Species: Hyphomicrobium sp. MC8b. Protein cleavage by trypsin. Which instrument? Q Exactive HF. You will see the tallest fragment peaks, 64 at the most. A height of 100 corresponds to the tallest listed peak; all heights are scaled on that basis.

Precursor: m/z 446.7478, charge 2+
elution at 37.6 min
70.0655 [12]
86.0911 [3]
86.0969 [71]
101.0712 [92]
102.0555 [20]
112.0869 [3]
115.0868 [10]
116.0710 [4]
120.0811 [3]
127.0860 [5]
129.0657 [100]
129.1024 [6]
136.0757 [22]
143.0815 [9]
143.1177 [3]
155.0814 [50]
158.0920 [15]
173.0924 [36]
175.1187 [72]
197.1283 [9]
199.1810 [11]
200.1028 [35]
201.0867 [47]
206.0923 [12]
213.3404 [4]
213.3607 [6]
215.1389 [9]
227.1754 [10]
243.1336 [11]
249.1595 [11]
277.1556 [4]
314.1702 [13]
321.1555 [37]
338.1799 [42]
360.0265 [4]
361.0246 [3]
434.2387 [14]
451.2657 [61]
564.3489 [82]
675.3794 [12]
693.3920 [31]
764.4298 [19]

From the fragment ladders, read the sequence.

The precursor appears at m/z 446.7478 with charge 2+; its neutral mass is 891.481 Da.

Stepping through the y ions from the C-terminus, beginning from water plus a proton (19.018):
y1 175.1187: +156.1009 = R
y2 338.1799: +163.0612 = Y
y3 451.2657: +113.0858 = L/I
y4 564.3489: +113.0832 = L/I
y5 693.3920: +129.0431 = E
y6 764.4298: +71.0378 = A
The last y ion falls 128.06 short of MH+, which corresponds to a gap (could be Q, or A + G, in either order)

Start at 1.007 (a proton) and follow the b series from the N-terminus:
b? 129.0657: +128.0584 = a gap (could be Q, or A + G, in either order)
b? 200.1028: +71.0371 = A

Reading, N- to C-terminus: <128.0584>AELLYR (unresolved stretches are given as masses). Leu and Ile weigh the same, so both are written L.

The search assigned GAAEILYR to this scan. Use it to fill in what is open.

The gap of 128.0584 is GA, calculated 128.059.
Whole peptide: calculated 891.481 Da, measured 891.481.

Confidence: 99%
Fragment annotation:
175.1187 y1
338.1799 y2
451.2657 y3
564.3489 y4
693.3920 y5
764.4298 y6
129.0657 b2
200.1028 b3
158.0920 y1-NH3
321.1555 y2-NH3
434.2387 y3-NH3
675.3794 y5-H2O
101.0712 a2
115.0868 AA-CO internal
143.0815 AA internal
173.0924 AE-CO internal
199.1810 IL-CO internal
201.0867 AE internal
215.1389 EI-CO internal
227.1754 IL internal
243.1336 EI internal
249.1595 LY-CO internal
277.1556 LY internal
314.1702 AEI internal
86.0969 L/I immonium
102.0555 E immonium
112.0869 R-NH3 immonium
136.0757 Y immonium